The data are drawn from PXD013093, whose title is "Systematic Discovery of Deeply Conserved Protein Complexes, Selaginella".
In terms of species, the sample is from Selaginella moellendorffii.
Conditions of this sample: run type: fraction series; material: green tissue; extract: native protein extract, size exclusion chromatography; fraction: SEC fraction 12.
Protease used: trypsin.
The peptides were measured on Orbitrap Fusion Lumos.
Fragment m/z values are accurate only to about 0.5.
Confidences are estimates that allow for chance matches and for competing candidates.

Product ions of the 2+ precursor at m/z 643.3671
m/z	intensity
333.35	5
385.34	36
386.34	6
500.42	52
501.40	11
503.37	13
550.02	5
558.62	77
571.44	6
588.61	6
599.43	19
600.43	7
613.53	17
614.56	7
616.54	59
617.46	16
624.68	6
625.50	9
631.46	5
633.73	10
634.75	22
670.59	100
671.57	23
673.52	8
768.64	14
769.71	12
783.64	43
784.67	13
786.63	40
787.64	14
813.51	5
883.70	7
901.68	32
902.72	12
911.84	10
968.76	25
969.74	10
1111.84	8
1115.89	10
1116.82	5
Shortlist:
1. GIFGQLGLDPLR (prob. 0.99)
Modified residues: none; Theoretical neutral mass: 1284.7190 Da; Precursor error: +0.5 ppm; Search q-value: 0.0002
Peak labels: 385.34 y3 | 386.34 y3 isotope | 500.42 y4 | 501.40 y4 isotope | 503.37 b5 | 558.62 y10 2+ | 588.61 a6 | 599.43 b6-NH3 | 600.43 b6-NH3 isotope | 613.53 y5 | 614.56 y5 isotope | 616.54 b6 | 617.46 b6 isotope | 634.75 parent-H2O 2+ | 670.59 y6 | 671.57 y6 isotope | 673.52 b7 | 768.64 b8-H2O | 783.64 y7 | 784.67 y7 isotope | 786.63 b8 | 787.64 b8 isotope | 883.70 b9-H2O | 901.68 b9 | 902.72 b9 isotope | 911.84 y8 | 968.76 y9 | 969.74 y9 isotope | 1111.84 b11 | 1115.89 y10 | 1116.82 y10 isotope